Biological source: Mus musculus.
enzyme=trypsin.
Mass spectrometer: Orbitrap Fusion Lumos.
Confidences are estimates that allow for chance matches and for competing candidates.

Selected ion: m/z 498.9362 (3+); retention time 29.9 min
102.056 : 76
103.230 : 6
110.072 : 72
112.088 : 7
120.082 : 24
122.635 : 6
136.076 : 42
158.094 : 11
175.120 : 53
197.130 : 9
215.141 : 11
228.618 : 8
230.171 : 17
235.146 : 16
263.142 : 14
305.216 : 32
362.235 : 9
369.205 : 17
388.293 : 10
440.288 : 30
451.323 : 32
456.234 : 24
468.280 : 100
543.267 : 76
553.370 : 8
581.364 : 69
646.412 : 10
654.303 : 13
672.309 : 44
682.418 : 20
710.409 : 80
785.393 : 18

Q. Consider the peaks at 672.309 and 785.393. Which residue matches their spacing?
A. Here the gap is 113.084, a match for leucine or isoleucine (L/I) with its residue mass of 113.084.

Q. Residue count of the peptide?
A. The peptide has 10 residues.

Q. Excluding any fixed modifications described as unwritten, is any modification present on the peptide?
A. Yes, the peptide is modified: a TMTpro tag on the N-terminus.

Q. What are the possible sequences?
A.
1. [+304.2071]-YLELESSGHR: 0.99

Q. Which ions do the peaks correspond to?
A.
102.056	Imm-E
110.072	Imm-H
112.088	Imm-R-NH3
136.076	Imm-Y
158.094	y1-NH3+
175.120	y1+
228.618	y4++
305.216	whole tag
369.205	y3+
440.288	a1+
456.234	y4+
468.280	b1+
543.267	y5+
553.370	a2+
581.364	b2+
654.303	y6-H2O+
672.309	y6+
682.418	a3+
710.409	b3+
785.393	y7+

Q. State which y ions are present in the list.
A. y1, y3, y4, y5, y6 and y7.

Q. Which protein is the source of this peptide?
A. Protein kinase C-binding protein NELL2 (Nell2, Q61220), residues 116 to 125.